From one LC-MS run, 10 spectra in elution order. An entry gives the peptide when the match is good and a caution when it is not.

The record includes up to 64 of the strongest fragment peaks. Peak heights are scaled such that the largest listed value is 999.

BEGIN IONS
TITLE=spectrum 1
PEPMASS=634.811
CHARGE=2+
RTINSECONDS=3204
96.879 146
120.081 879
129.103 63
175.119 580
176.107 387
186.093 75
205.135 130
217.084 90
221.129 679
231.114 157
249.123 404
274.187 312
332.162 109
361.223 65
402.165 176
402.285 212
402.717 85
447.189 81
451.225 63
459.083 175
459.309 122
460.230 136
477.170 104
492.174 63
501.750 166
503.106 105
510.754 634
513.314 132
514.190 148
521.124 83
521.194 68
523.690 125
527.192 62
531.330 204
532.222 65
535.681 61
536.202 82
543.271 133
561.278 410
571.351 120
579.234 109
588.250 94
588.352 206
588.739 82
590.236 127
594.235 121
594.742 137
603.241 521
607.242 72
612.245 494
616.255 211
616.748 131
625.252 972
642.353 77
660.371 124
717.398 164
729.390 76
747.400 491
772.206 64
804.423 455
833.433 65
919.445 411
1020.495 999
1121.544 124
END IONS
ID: FTTDSE[Carbamidomethyl]EKVR (confidence 25%); FTTDSEEK[Carbamidomethyl]VR (confidence 15%); FTTD[Carbamidomethyl]SEEKVR (confidence 15%); FTTDSEE[Carbamidomethyl]KVR (confidence 10%)
Too few site-determining ions to place the modification firmly.
Annotation under the best match:
1020.495,y8
120.081,imm F
221.129,a2
510.754,y8^2
175.119,y1
804.423,y6
919.445,y7
561.278,y9^2
249.123,b2
274.187,y2
402.285,y3
531.330,y4
501.750,y8-H2O^2
717.398,y5
231.114,b2-H2O
460.230,y7^2
513.314,y4-H2O
1121.544,y9
332.162,b3-H2O
217.084,int(TD)
402.717,y6^2
447.189,b4-H2O
451.225,y7-H2O^2

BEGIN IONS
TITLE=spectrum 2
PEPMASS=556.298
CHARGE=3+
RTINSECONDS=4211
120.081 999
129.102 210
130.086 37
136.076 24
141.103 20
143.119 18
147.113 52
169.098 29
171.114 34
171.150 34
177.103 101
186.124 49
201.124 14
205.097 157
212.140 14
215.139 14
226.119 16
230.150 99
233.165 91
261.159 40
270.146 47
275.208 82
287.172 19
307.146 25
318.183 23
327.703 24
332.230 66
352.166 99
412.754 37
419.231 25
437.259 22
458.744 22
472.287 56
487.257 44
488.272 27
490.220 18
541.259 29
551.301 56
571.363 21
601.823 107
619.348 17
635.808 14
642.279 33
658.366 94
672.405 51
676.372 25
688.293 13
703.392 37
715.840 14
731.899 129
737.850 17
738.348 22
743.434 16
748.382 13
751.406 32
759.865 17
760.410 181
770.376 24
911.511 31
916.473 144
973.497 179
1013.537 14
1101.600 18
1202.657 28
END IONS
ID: unassigned

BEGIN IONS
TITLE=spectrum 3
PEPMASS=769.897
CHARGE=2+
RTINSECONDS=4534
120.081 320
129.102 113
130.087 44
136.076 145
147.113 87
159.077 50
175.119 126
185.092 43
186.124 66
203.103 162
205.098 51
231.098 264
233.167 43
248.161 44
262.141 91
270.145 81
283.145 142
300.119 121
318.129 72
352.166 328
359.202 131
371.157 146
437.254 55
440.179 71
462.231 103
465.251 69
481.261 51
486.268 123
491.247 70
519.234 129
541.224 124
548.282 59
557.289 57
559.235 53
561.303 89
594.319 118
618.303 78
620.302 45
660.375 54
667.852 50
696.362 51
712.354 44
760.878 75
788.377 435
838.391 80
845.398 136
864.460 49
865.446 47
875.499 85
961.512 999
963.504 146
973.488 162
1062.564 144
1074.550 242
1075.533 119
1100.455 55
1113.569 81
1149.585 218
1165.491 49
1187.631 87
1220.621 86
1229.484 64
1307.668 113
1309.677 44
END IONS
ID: FGFITK[Carbamidomethyl]PAETQDK (confidence 70%)
Annotation:
788.377,y7
352.166,b3
120.081,imm F
1074.550,y9
1149.585,b10
973.488,y8
594.319,y10^2
129.102,y1-H2O
262.141,y2
1187.631,y10
147.113,y1
491.247,y4
465.251,b4
548.282,b5-H2O
437.254,a4
205.098,b2
696.362,y12^2
667.852,y11^2
130.087,y1-NH3

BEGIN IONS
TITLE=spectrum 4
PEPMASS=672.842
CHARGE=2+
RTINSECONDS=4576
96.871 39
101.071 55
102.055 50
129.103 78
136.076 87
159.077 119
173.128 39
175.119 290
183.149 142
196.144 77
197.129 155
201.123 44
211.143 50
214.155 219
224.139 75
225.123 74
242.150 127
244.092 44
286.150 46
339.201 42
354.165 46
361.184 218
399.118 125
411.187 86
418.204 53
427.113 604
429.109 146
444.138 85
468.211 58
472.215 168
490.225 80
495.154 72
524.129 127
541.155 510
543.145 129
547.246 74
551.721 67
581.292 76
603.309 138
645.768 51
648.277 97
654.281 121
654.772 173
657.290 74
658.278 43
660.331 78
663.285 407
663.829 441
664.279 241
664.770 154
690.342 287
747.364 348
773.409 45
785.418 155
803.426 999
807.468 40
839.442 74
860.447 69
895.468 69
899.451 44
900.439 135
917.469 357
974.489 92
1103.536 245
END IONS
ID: QLE[Carbamidomethyl]NISLEGER (confidence 55%); QLENISLEGE[Carbamidomethyl]R (confidence 10%); QLENISLE[Carbamidomethyl]GER (confidence 5%)
Too few site-determining ions to place the modification firmly.
Annotation under the best match:
803.426,y7
917.469,y8
175.119,y1
690.342,y6
1103.536,y9
214.155,a2
361.184,y3
472.215,y4-H2O
785.418,y7-H2O
603.309,y5
900.439,y8-NH3
242.150,b2
411.187,b3-NH3
490.225,y4
224.139,b2-H2O
225.123,b2-NH3
101.071,a1
102.055,imm E
286.150,y2-H2O
201.123,int(IS)
899.451,y8-H2O
173.128,int(IS-CO)

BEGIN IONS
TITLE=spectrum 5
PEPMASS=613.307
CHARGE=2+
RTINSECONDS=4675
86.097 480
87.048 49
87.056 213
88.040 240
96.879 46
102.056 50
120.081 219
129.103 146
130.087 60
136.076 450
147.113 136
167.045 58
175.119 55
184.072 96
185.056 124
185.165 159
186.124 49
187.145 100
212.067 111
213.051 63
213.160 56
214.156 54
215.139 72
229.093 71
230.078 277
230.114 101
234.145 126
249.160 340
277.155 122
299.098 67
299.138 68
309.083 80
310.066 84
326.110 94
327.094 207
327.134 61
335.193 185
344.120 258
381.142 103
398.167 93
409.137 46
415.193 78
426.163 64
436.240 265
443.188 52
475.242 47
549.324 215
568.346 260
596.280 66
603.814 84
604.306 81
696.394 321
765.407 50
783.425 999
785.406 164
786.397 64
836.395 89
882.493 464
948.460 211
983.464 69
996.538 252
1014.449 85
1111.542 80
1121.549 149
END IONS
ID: NN[Deamidated]NVSFLTTSK (confidence 50%); N[Deamidated]NNVSFLTTSK (confidence 45%)
Too few site-determining ions to place the modification firmly.
Protein match: Deadenylation-dependent mRNA-decapping factor PAT1 (PAT1, P25644)
Annotation under the best match:
783.425,y7
86.097,imm L/I
882.493,y8
696.394,y6
230.078,b2
436.240,y4
344.120,b3
996.538,y9
120.081,imm F
549.324,y5
87.056,a1
327.094,b3-NH3
335.193,y3
129.103,y1-H2O
147.113,y1
234.145,y2
212.067,b2-H2O
187.145,int(LT-CO)
326.110,b3-H2O
604.306,prec-H2O^2
415.193,a4
215.139,int(LT)
426.163,b4-NH3
213.051,b2-NH3
130.087,y1-NH3
443.188,b4
765.407,y7-H2O

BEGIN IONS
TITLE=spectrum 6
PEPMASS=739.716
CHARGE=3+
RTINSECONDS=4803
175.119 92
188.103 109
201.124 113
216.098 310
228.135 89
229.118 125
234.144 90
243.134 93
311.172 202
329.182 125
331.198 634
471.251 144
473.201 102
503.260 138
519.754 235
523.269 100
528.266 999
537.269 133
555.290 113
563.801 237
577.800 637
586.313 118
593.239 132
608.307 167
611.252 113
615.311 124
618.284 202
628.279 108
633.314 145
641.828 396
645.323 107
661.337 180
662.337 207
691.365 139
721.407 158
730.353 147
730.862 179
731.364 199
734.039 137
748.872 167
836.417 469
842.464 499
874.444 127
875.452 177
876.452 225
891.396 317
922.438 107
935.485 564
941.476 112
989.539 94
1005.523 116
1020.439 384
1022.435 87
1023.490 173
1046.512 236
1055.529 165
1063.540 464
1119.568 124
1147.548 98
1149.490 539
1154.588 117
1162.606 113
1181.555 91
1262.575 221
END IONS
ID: RPAQK[Carbamidomethyl]SSENVQVDLANFEK (confidence 25%); RPAQKSSE[Carbamidomethyl]NVQVDLANFEK (confidence 10%)
Too few site-determining ions to place the modification firmly.
Annotation under the best match:
528.266,b9^2
577.800,b10^2
935.485,y8
836.417,y7
1063.540,y9
641.828,b11^2
1046.512,y9-NH3
519.754,b9-NH3^2
311.172,b5-NH3^2
748.872,b13^2
608.307,y5
1055.529,b9
633.314,b11-NH3^2
471.251,b8^2
691.365,b12^2
734.039,prec-NH3^3
537.269,y4
874.444,y15-NH3^2
229.118,int(DL)
1154.588,b10
1162.606,y10
201.124,int(DL-CO)
941.476,b8
523.269,y9-H2O^2
228.135,int(VQ)

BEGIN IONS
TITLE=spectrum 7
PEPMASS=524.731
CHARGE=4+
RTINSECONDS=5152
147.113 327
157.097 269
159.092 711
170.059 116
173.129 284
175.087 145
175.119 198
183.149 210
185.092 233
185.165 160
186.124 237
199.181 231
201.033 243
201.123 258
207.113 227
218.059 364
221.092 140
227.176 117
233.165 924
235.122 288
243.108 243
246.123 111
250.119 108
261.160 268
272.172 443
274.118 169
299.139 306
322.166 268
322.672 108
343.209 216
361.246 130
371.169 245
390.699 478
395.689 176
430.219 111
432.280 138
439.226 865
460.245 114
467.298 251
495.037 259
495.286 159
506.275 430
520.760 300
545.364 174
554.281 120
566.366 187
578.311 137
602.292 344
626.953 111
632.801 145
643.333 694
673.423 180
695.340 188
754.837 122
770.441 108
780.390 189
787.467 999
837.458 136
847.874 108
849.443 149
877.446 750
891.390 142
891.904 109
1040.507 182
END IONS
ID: GC[Carbamidomethyl]PSWSW[Dioxidation]YYPHHYAPR (confidence 70%); GC[Carbamidomethyl]PSW[Dioxidation]SWYYPHHYAPR (confidence 15%)
Too few site-determining ions to place the modification firmly.
Protein match: 5'-3' exoribonuclease 1 (XRN1, P22147)
Annotation under the best match:
439.226,y7^2
877.446,y7
159.092,imm W
643.333,y5
390.699,y6^2
272.172,y2
506.275,y4
218.059,b2
602.292,y9^2
520.760,y8^2
157.097,int(PS-CO)
322.166,y5^2
371.169,int(PSW)
185.092,int(PS)
343.209,y3
175.119,y1
780.390,y6
1040.507,y8
274.118,int(SW)
891.390,y13^2
754.837,y11^2
626.953,y14^3
246.123,int(SW-CO)
847.874,y12^2

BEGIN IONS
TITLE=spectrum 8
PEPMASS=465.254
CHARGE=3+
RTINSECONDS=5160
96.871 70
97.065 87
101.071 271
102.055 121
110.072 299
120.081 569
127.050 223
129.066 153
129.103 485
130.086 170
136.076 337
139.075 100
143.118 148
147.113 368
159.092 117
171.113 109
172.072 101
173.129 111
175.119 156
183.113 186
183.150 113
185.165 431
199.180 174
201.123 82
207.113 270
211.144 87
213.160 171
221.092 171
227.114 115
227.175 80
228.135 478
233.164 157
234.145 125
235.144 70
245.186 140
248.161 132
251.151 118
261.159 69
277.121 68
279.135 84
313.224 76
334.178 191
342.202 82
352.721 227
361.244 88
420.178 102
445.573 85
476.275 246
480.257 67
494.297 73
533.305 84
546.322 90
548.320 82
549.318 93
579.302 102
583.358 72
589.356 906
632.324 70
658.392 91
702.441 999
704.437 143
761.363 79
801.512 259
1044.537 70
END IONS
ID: [Carbamidomethyl]-NMHLHPLFLSK (confidence 65%)
Annotation:
120.081,imm F
129.103,y1-H2O
147.113,y1
110.072,imm H
352.721,y6^2
130.086,y1-NH3
704.437,y6
234.145,y2
172.072,b1
546.322,y9^2
494.297,y4

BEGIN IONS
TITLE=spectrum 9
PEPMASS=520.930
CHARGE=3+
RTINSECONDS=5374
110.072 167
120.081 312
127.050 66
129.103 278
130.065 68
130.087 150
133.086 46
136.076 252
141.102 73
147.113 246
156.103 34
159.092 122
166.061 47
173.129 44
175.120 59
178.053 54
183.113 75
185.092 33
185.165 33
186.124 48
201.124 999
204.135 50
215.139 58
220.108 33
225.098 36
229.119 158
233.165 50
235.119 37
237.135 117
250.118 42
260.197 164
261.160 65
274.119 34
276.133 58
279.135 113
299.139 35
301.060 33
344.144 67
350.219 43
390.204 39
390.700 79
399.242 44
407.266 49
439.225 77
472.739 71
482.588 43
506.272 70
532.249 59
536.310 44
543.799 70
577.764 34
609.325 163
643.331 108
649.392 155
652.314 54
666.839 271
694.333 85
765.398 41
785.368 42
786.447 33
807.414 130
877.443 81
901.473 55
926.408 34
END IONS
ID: DLDMK[Carbamidomethyl]DHLEFLK (confidence 70%)
Annotation:
201.124,a2
120.081,imm F
129.103,y1-H2O
666.839,y10^2
147.113,y1
110.072,imm H
260.197,y2
609.325,y9^2
229.119,b2
649.392,y5
130.087,y1-NH3
543.799,y8^2
344.144,b3
261.160,int(FL)
901.473,y7
233.165,int(FL-CO)
204.135,y3^2
407.266,y3
536.310,y4
482.588,y11^3
390.204,int(LEF)
577.764,b9^2
786.447,y6

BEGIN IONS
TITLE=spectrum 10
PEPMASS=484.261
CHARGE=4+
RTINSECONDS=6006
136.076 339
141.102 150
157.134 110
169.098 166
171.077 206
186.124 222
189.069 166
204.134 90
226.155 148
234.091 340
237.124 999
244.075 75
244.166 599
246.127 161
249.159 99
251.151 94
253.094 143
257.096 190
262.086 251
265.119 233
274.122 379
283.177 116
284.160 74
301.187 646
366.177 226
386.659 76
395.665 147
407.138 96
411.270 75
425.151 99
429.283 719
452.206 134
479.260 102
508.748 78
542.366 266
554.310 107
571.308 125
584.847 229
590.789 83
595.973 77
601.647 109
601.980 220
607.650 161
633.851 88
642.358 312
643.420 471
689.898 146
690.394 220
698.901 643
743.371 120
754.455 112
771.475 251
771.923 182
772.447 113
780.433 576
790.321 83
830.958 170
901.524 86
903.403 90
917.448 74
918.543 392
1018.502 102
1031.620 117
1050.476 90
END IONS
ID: IC[Carbamidomethyl]TYIDHLFQTIKPK[Carbamidomethyl] (confidence 70%)
Annotation:
237.124,int(TY-CO)
429.283,y3
301.187,y2
698.901,y11^2
780.433,y12^2
643.420,y5
918.543,y7
274.122,b2
234.091,int(C[Carbamidomethyl]T-CO)
136.076,imm Y
642.358,y10^2
542.366,y4
262.086,int(C[Carbamidomethyl]T)
771.475,y6
265.119,int(TY)
584.847,y9^2
366.177,int(IDH)
186.124,y1-H2O
690.394,y11-NH3^2
771.923,y12-NH3^2
830.958,y13^2
246.127,a2
607.650,y14^3
226.155,int(KP)
689.898,y11-H2O^2
253.094,int(DH)
452.206,b7^2
1031.620,y8
283.177,y2-H2O
754.455,y6-NH3
554.310,y13^3
479.260,int(IDHL)
425.151,int(C[Carbamidomethyl]TY)
407.138,int(C[Carbamidomethyl]TY-H2O)
251.151,int(HL)
903.403,b7
204.134,y1
633.851,y10-NH3^2
901.524,y7-NH3
508.748,b8^2
244.075,int(C[Carbamidomethyl]T-H2O)
411.270,y3-H2O
284.160,y2-NH3

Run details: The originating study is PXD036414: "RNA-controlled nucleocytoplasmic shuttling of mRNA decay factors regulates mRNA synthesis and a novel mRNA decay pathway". Derived from Saccharomyces cerevisiae. enzyme=trypsin. The instrument in this experiment was Q Exactive; ions were fragmented by HCD.